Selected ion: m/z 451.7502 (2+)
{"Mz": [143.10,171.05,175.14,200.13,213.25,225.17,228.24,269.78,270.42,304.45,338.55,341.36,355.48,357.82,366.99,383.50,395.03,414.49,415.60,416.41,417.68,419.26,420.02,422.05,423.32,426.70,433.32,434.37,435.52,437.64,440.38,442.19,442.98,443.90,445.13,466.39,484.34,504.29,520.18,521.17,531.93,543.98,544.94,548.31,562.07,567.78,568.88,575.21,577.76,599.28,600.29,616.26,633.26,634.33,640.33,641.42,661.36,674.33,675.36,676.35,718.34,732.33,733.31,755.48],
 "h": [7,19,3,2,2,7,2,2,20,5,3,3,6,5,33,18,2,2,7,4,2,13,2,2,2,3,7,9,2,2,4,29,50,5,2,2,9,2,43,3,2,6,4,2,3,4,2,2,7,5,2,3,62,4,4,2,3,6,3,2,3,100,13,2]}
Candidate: AVVITDER
Chance of being right: 0.99
Alternatives: nothing close
Formula: C38H67N11O14
Monoisotopic mass: 901.4869 Da
Mass error: -1.2 ppm
Bonds covered: 6 of 7
Source protein: RRM domain-containing protein (BEMITA_LOCUS3558, A0A9P0A520)
Taxon: Bemisia tabaci
Neutral mass: 901.486 Da
Residues the ladder does not order: A1-V2
Assignments: 732.33 y6, 633.26 y5, 442.98 prec-H2O^2, 520.18 y4, 366.99 y6^2, 270.42 b3, 171.05 b2, 383.50 b4, 733.31 y6+i, 419.26 y3, 484.34 b5, 143.10 a2, 599.28 b6, 634.33 y5+i, 616.26 y5-NH3, 521.17 y4+i, 175.14 y1, 600.29 b6+i

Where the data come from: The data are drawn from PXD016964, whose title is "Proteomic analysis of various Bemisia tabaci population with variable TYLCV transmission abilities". The sample under study is from Bemisia tabaci. Sample conditions: material: whole adult insects; medium: cotton seedlings. The sample was digested using trypsin. Run on LTQ Orbitrap Velos. The fragment scans are low resolution (about ±0.5 m/z).